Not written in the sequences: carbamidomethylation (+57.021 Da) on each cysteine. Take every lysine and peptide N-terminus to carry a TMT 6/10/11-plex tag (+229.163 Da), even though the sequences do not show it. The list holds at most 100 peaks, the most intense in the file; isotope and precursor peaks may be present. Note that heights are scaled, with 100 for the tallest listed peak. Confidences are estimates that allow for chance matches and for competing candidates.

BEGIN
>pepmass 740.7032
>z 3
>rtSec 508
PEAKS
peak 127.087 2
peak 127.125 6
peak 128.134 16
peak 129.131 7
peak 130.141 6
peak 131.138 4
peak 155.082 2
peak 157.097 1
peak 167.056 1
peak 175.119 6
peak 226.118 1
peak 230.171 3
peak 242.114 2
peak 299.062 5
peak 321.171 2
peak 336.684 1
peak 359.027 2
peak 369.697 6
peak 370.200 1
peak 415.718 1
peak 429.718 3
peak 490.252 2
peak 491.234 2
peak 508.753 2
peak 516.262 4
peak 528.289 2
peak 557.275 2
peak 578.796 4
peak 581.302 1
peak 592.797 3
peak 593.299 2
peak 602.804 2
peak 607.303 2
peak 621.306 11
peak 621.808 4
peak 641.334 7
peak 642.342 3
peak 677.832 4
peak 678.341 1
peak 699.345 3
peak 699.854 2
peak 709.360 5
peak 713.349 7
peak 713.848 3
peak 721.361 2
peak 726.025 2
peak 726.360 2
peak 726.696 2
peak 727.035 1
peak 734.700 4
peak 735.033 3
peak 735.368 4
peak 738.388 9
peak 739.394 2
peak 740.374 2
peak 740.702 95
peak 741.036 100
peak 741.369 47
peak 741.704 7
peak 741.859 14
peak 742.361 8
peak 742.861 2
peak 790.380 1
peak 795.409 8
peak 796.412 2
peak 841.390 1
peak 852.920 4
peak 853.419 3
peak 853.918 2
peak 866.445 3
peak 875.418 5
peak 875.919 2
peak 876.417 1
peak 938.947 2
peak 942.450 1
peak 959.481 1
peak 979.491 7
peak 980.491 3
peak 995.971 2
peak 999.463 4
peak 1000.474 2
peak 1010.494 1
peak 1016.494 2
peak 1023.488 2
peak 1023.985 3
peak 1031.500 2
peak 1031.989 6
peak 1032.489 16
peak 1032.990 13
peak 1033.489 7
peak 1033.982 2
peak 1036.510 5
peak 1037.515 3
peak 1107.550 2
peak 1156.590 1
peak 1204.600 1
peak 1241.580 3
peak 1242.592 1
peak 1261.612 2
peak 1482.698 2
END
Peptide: NGDRGETGPAGP[Oxidation]AGPP[Oxidation]GPAGAR
Reliability: strong
Mods: oxidation on P12 and oxidation on P16; Molecular formula: C88[13C]4H147N30[15N]O33; Theoretical neutral mass: 2219.0882 Da; Matched intensity: 80%; Bonds covered: 16 of 21; Protein: Collagen alpha-1(I) chain (COL1A1, P02457); Protein positions: 1052-1073; Organism: Gallus gallus; Precursor neutral mass: 2219.088 Da; Residues whose order the peaks leave open: G2-D3, G5-E6, P18-A21
Ion assignments: 175.119 y1, 528.289 y6, 641.334 y7, 321.171 y7++, 738.388 y8, 369.697 y8++, 795.409 y9, 866.445 y10, 979.491 y11, 490.252 y11++, 1036.510 y12, 1107.550 y13, 1204.600 y14, 602.804 y14++, 1261.612 y15, 852.920 y19++, 938.947 y21++, 516.262 b3, 336.684 b4++, 429.718 b6++, 959.481 b7, 1016.494 b8, 508.753 b8++, 557.275 b9++, 592.797 b10++, 621.306 b11++, 677.832 b12++, 713.349 b13++, 1482.698 b14, 790.380 b15++, 875.418 b17++, 1023.488 b21++, 721.361 y8-NH3, 841.390 b6-NH3, 942.450 b7-NH3, 999.463 b8-NH3, 734.700 precursor-H2O+++, 740.702 precursor+++, 127.087 internal GP-CO, 155.082 internal GP, 226.118 internal GPA, 242.114 internal AGP[Oxidation], 230.171 tag ion, 127.125 reporter ion, 128.134 reporter ion, 129.131 reporter ion, 130.141 reporter ion, 131.138 reporter ion, 370.200 y8++ M+1, 593.299 b10++ M+1, 621.808 b11++ M+1, 642.342 y7 M+1, 713.848 b13++ M+1, 735.033 precursor-H2O+++ M+1, 735.368 precursor-H2O+++ M+2, 739.394 y8 M+1, 741.036 precursor+++ M+1, 741.369 precursor+++ M+2, 741.704 precursor+++ M+3, 796.412 y9 M+1, 853.419 y19++ M+1, 853.918 y19++ M+2, 875.919 b17++ M+1, 876.417 b17++ M+2, 980.491 y11 M+1, 1000.474 b8-NH3 M+1, 1023.985 b21++ M+1, 1037.515 y12 M+1

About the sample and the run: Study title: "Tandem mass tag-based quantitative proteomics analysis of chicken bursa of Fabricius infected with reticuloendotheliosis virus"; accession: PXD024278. The sample was sourced from Gallus gallus. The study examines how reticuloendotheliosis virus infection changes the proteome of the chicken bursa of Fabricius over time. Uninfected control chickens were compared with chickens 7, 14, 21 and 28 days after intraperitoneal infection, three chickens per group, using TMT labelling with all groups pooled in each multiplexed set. Experimental condition: strain: specific-pathogen-free chicken; material: bursa of Fabricius; fraction: 5. Protein cleavage by trypsin. MS2 spectra: HCD, acquired on Q Exactive Plus.